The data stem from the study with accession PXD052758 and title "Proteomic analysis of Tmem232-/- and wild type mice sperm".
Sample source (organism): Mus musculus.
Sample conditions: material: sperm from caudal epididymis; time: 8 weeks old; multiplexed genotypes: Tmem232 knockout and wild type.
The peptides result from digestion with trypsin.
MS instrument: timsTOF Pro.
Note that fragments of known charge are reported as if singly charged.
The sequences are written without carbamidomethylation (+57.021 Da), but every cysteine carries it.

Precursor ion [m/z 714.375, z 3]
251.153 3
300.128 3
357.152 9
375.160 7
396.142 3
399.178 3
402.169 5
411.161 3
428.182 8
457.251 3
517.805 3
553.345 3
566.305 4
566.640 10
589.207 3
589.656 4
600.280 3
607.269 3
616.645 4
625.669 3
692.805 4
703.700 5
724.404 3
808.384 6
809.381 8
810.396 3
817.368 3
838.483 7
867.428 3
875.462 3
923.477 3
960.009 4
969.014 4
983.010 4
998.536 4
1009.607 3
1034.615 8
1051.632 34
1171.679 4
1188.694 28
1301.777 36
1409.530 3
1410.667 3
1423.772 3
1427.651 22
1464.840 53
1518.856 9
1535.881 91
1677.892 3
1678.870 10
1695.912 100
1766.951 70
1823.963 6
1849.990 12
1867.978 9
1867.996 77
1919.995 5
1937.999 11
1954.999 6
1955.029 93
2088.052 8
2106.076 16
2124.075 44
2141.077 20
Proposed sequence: WSTACAYLHPVLSRPNLR
ID confidence: almost certain, 99%
Modifications: only the fixed ones
Elemental formula: C96H149N29O25S
Bonds covered: 9 of 17
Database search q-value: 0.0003
Protein's organism: Mus musculus
Observed mass: 2140.103 Da
Ion assignments: 357.152: b3-H2O | 517.805: y9-NH3²⁺ | 553.345: int(PVLSR) | 589.656: y15³⁺ | 838.483: y7-NH3 | 875.462: y15-NH3²⁺ | 969.014: y17-H2O²⁺ | 1034.615: y9-NH3 | 1051.632: y9 | 1171.679: y10-NH3 | 1188.694: y10 | 1301.777: y11 | 1464.840: y12 | 1518.856: y13-NH3 | 1535.881: y13 | 1677.892: y14-H2O | 1678.870: y14-NH3 | 1695.912: y14 | 1766.951: y15 | 1849.990: y16-H2O | 1867.996: y16 | 1937.999: y17-NH3 | 1955.029: y17